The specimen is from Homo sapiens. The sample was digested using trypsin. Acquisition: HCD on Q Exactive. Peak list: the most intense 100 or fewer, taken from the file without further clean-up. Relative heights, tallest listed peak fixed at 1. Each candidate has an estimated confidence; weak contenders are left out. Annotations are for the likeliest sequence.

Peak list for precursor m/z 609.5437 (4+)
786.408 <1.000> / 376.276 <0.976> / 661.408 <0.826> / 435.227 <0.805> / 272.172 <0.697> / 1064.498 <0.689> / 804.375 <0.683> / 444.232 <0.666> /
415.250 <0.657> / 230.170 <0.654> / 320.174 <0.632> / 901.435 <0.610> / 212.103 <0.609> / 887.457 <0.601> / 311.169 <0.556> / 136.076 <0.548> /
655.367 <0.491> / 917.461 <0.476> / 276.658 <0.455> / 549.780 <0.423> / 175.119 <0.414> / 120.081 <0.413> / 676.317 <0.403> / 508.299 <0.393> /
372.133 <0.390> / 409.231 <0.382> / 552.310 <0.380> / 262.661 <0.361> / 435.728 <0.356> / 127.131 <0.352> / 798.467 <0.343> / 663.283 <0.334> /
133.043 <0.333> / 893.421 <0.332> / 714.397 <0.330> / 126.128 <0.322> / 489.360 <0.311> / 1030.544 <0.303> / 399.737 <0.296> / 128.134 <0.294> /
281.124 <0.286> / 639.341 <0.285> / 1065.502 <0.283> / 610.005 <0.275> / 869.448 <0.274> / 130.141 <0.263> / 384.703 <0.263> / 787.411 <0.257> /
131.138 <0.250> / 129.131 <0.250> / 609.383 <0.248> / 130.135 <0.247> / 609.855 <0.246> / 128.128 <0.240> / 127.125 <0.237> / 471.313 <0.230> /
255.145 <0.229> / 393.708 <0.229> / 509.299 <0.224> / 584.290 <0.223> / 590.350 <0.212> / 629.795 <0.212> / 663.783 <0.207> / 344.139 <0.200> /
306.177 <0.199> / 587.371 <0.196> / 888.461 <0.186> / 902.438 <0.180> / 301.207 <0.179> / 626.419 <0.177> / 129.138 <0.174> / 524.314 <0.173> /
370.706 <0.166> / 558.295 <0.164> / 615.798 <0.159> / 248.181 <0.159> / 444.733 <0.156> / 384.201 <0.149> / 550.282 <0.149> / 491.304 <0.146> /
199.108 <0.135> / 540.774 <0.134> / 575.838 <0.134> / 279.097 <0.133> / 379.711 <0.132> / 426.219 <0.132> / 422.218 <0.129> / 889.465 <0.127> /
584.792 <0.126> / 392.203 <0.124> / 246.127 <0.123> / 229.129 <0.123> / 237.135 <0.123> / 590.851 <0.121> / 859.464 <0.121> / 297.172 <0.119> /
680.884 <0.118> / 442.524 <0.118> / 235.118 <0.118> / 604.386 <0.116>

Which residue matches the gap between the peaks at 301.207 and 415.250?
gap=114.043; residue=asparagine (N); residue mass=114.043

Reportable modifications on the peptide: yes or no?
Yes. The peptide carries the following: a TMT 6/10/11-plex tag on the N-terminus and carbamidomethylation on C9.

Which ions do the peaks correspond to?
[(120.081, "Imm-F"), (126.128, "reporter ion"), (127.125, "reporter ion"), (127.131, "reporter ion"), (128.128, "reporter ion"), (128.134, "reporter ion"), (129.131, "reporter ion"), (129.138, "reporter ion"), (130.135, "reporter ion"), (130.141, "reporter ion"), (131.138, "reporter ion"), (133.043, "Imm-C(cam)"), (136.076, "Imm-Y"), (175.119, "y1"), (199.108, "TP internal"), (212.103, "PN internal"), (230.170, "intact tag"), (235.118, "HP internal"), (237.135, "VH internal"), (255.145, "y2-NH3"), (272.172, "y2"), (276.658, "b3^2"), (279.097, "YD internal"), (301.207, "b1"), (311.169, "b4-H2O^2"), (320.174, "b4^2"), (372.133, "PNC[Carbamidomethyl] internal"), (384.201, "FVH internal"), (384.703, "b5-H2O^2"), (392.203, "y3-NH3"), (393.708, "b5^2"), (409.231, "y3"), (415.250, "b2"), (435.227, "b6-H2O^2"), (435.728, "b6-H2O^2 iso1"), (444.232, "b6^2"), (444.733, "b6^2 iso1"), (508.299, "y4"), (509.299, "y4 iso1"), (524.314, "a3"), (540.774, "b8-H2O^2"), (549.780, "b8^2"), (550.282, "b8^2 iso1"), (552.310, "b3"), (629.795, "b9^2"), (639.341, "b4"), (655.367, "y5"), (786.408, "b5"), (787.411, "b5 iso1"), (859.464, "a6"), (869.448, "b6-H2O"), (887.457, "b6"), (888.461, "b6 iso1"), (889.465, "b6 iso2"), (901.435, "y7"), (902.438, "y7 iso1"), (1064.498, "y8"), (1065.502, "y8 iso1")]

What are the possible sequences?
[TMT6plex]-ANHSFTPNC[Carbamidomethyl]IYDMFVHPR (confidence 99%)
Probable second peptide in the scan: [TMT6plex]-AEMDQILHGLDK[TMT6plex], 3+, precursor 610.01. Ions: y1 376.276, y2 491.304, y3 604.386, y4 661.408, b4 676.317, y5 798.467, b5 804.375, b6 917.461, b7 1030.544